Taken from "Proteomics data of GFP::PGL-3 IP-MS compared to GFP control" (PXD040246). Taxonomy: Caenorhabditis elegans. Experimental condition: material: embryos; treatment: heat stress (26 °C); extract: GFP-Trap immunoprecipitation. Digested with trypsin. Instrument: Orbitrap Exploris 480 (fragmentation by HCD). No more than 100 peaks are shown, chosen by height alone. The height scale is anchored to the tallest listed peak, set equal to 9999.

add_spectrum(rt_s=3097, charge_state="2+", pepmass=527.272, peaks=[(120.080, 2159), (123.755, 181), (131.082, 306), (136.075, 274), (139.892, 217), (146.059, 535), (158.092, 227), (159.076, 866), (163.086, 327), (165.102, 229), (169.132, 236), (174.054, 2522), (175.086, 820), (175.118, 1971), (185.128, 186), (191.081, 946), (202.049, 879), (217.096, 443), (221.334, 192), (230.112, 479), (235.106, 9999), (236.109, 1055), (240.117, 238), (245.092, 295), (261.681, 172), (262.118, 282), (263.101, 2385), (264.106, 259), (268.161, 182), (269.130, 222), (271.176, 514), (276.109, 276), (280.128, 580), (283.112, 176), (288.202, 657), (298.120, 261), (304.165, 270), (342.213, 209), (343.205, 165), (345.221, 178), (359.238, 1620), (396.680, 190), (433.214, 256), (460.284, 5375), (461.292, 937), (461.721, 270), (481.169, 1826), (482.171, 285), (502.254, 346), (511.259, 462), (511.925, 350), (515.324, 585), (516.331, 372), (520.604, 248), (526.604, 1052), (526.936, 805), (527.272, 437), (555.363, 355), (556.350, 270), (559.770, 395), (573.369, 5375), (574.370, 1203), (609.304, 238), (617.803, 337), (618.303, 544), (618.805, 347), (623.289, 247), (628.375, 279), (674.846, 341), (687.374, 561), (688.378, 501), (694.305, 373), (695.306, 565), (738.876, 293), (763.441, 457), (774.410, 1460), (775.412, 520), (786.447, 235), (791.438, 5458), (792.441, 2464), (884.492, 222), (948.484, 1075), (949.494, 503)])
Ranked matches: {"DFW[Dioxidation]LTALR": "90%"}
Modifications: dioxidation on W3
Formula: C49H72N12O14
Explained intensity: 66%
Cleavages seen: 6 of 7
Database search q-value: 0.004
Protein match: Nucleosome assembly protein 1-like 1 (nap-1, Q19007)
Species: Caenorhabditis elegans
Peak assignments: 235.106: a2, 791.438: y6, 460.284: y4, 573.369: y5, 792.441: y6 isotope, 263.101: b2, 120.080: immonium F, 175.118: y1, 481.169: b3, 359.238: y3, 774.410: y6-NH3, 574.370: y5 isotope, 236.109: a2 isotope, 461.292: y4 isotope, 288.202: y2, 695.306: b5, 775.412: y6-NH3 isotope, 271.176: y2-NH3, 527.272: p^2, 555.363: y5-H2O, 245.092: b2-H2O, 482.171: b3 isotope, 264.106: b2 isotope, 158.092: y1-NH3, 342.213: y3-NH3, 185.128: int AL